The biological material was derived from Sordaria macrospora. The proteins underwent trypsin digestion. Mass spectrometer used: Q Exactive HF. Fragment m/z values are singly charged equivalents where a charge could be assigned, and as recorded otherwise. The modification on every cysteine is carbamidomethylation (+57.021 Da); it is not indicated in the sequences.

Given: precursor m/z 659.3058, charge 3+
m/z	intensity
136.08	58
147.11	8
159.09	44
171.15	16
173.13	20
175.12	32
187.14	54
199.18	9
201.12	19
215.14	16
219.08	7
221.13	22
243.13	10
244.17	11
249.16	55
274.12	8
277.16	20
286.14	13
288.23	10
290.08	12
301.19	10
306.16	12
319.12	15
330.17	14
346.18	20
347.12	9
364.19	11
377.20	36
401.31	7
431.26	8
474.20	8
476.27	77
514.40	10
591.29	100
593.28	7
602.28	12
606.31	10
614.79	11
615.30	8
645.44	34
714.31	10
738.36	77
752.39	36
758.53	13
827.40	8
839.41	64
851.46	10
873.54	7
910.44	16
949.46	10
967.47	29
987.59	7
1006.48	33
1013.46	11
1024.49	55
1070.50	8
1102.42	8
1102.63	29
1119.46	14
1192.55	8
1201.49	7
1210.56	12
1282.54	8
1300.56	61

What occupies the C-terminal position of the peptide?
Residue: arginine (R).

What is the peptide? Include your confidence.
* LYSLECWGGATFDVAMR 0.99

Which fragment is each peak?
- 136.08: immonium Y
- 159.09: immonium W
- 173.13: internal SL-CO
- 175.12: y1
- 201.12: internal SL
- 215.14: internal LE-CO
- 243.13: internal LE
- 249.16: a2
- 277.16: b2
- 290.08: internal EC
- 306.16: y2
- 319.12: internal CW-CO
- 330.17: internal SLE
- 346.18: b3-H2O
- 347.12: internal CW
- 377.20: y3
- 476.27: y4
- 591.29: y5
- 606.31: b5
- 738.36: y6
- 839.41: y7
- 910.44: y8
- 949.46: y9-H2O
- 967.47: y9
- 1006.48: y10-H2O
- 1024.49: y10
- 1192.55: y11-H2O
- 1210.56: y11

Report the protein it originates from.
Pyruvate carboxylase (SMACR_05967, A0A8S8ZUM7), residues 574 to 590.